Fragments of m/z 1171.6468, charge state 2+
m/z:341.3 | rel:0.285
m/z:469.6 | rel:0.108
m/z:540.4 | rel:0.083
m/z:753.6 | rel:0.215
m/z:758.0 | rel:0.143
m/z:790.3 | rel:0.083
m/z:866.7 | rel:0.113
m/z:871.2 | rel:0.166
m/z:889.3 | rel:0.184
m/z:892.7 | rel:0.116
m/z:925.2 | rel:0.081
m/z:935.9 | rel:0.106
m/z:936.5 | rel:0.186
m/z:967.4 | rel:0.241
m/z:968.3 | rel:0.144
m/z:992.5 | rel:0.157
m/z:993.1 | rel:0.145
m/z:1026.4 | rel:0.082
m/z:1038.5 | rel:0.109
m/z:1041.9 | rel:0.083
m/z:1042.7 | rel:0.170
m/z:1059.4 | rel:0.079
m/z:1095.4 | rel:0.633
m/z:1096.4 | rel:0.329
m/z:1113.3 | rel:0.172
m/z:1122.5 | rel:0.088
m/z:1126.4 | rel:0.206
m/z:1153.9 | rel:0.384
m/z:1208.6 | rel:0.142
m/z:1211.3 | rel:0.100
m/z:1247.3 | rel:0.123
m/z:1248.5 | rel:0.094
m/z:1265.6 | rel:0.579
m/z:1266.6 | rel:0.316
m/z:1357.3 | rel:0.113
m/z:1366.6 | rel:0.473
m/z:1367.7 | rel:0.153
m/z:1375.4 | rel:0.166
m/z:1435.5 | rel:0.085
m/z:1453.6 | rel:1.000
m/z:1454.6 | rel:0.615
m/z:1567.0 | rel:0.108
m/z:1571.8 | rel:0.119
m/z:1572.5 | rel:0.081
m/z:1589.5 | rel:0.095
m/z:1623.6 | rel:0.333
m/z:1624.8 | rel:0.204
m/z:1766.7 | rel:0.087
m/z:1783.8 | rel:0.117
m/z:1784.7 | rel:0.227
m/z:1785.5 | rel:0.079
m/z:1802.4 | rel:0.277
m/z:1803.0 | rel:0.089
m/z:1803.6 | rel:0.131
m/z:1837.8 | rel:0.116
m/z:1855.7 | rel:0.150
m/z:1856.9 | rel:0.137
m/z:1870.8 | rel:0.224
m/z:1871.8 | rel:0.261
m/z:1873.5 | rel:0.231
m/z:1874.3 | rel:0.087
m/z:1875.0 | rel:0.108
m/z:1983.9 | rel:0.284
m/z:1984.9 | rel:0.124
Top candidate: VC[+57.0215]VLSC[+57.0215]GISTGLGATINVAKPPK - 99%
Modified residues: carbamidomethylation on C2 and carbamidomethylation on C6 | Elemental formula: C101H176N28O31S2 | Monoisotopic mass: 2341.2498 Da | Error: +12.5 ppm | Cleavages seen: 12 of 22 | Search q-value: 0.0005 | Measured neutral mass: 2341.279 Da
Matched peaks: {"967.4": "y9", "1038.5": "y10", "1095.4": "y11", "1208.6": "y12", "1265.6": "y13", "1366.6": "y14", "1453.6": "y15", "1623.6": "y17", "1783.8": "y18", "1870.8": "y19", "935.9": "y19++", "1041.9": "y21++", "889.3": "b8", "1247.3": "b12", "1375.4": "b14", "1589.5": "b16", "1766.7": "y18-NH3", "871.2": "b8-H2O", "1059.4": "b10-H2O", "1784.7": "b18-H2O", "992.5": "y20++ or b20-H2O++", "1983.9": "y20 or b20-H2O", "968.3": "y9 isotope", "1096.4": "y11 isotope", "1248.5": "b12 isotope", "1266.6": "y13 isotope", "1367.7": "y14 isotope", "1454.6": "y15 isotope", "1624.8": "y17 isotope", "1871.8": "y19 isotope"}

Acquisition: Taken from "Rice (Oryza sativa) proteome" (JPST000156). The sample was sourced from Oryza sativa. Proteolytic enzyme: trypsin. Acquisition was done on LTQ Orbitrap. Low-resolution MS/MS; allow 0.5 m/z on fragment masses.